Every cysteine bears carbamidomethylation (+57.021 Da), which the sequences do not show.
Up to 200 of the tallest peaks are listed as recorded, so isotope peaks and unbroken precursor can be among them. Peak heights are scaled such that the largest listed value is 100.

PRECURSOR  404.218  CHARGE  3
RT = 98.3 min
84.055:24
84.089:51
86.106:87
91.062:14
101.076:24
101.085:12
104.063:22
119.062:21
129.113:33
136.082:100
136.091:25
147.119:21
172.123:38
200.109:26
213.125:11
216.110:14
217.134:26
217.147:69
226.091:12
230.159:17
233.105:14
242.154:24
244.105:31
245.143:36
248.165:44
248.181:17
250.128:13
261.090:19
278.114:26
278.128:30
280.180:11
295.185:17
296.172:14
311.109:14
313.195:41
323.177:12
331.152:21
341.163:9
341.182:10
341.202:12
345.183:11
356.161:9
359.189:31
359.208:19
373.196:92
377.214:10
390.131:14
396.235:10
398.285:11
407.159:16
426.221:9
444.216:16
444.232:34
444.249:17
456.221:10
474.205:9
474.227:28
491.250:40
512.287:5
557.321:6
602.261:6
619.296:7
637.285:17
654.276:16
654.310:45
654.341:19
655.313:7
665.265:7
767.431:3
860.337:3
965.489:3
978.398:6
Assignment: MLQAIYNETK
Posterior probability: 98%
Modifications: none | Matched intensity: 26% | Cleavages seen: 6 of 9 | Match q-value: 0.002 | Species: Helicobacter pylori | Measured neutral mass: 1209.632 Da | Residues the ladder does not order: M1-Q3, T9-K10
Marked peaks:
217.134	a2
248.165	y2
356.161	b3-NH3
359.189	y3-H2O
373.196	b3
377.214	y3
407.159	internal YNE
426.221	b4-H2O
444.232	b4
474.227	y4-NH3
491.250	y4
557.321	b5
637.285	y5-NH3
654.310	y5
655.313	y5 isotope

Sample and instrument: Bacterial cell lysates digested with trypsin, with phosphopeptide analysis; LC-MS/MS on Q Exactive and TripleTOF 5600 instruments. Sample details: organism: Helicobacter pylori. The digestion used trypsin.